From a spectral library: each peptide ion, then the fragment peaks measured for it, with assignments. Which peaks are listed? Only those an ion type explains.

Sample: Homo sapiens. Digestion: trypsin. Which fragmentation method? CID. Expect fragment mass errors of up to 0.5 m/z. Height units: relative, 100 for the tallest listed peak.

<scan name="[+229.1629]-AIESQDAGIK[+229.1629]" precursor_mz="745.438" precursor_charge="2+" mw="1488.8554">
<peak_mz>301.16 376.23 377.05 386.21 414.18 489.32 515.40 543.29 544.20 546.39 617.39 618.37 630.29 732.41 736.67 873.35 874.43 944.42 1001.42 1076.65 1077.69 1086.57 1189.66</peak_mz>
<i>18.10 23.68 5.11 4.50 10.06 4.96 5.36 27.64 3.76 13.77 100.00 16.50 8.19 14.22 55.18 75.93 20.54 11.45 15.55 11.55 4.83 3.49 13.49</i>
<ion>"b1" "y1" "y1 iso1" "a2" "b2" "y2" "a3" "b3" "b3 iso1" "y3" "y4" "y4 iso1" "b4" "y5" "p-18(2+)" "b6" "b6 iso1" "b7" "b8" "y8" "y8 iso1" "a9" "y9"</ion>
</scan>
Estimated probability: 99%

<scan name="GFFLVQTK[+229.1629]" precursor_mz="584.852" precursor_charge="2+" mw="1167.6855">
<peak_mz>352.17 353.15 376.29 377.32 409.29 465.28 466.35 477.31 482.92 564.29 565.26 575.93 605.24 606.11 692.46 704.36 705.37 775.38 776.21 793.41 817.61</peak_mz>
<i>19.24 3.85 57.76 5.81 10.61 20.56 6.62 68.21 22.27 98.34 34.84 100.00 79.20 14.49 23.29 28.47 14.43 12.56 5.27 34.94 7.73</i>
<ion>"b3" "b3 iso1" "y1" "y1 iso1" "y5(2+)" "b4" "b4 iso1" "y2" "y6(2+)" "b5" "b5 iso1" "p-18(2+)" "y3" "y3 iso1" "b6" "y4" "y4 iso1" "b7-18" "b7-18 iso1" "b7" "y5"</ion>
</scan>
Estimated probability: 99%